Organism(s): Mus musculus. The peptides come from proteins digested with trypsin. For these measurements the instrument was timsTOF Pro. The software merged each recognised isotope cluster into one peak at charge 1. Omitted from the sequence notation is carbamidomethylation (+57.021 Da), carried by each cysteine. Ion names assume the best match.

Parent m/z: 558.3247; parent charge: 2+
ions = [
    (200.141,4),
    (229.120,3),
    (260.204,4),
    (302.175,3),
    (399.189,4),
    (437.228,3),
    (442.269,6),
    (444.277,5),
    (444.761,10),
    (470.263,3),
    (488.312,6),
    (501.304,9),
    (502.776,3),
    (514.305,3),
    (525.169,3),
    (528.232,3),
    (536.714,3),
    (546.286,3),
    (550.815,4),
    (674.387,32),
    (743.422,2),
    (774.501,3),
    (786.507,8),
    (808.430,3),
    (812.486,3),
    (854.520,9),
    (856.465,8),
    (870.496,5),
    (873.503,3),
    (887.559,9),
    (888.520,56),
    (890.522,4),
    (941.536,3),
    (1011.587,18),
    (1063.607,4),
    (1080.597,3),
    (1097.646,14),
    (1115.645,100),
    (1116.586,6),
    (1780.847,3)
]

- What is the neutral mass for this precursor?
  Evaluating 2 × (m/z − 1.00728) gives 1114.635 Da.

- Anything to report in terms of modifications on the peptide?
  Affirmative: hydroxyisobutyrylation on K3.

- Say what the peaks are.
  488.312: y_4, 674.387: y_5 +W, 888.520: y_6 +K[+86.0368], 444.761: y_6^2, 501.304: y_7^2 +L, 442.269: b_3 +NLK[+86.0368], 856.465: b_6 +WLD, 870.496: y_6-H2O, 200.141: a_2, 1115.645: precursor, 514.305: internal LK[+86.0368]W

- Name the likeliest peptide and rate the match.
  NLK[+86.0368]WLDLK, good, 90%

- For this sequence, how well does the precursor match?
  Calculation gives m/z 558.3266, hence an error of -3.4 ppm.

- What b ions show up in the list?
  b3 and b6.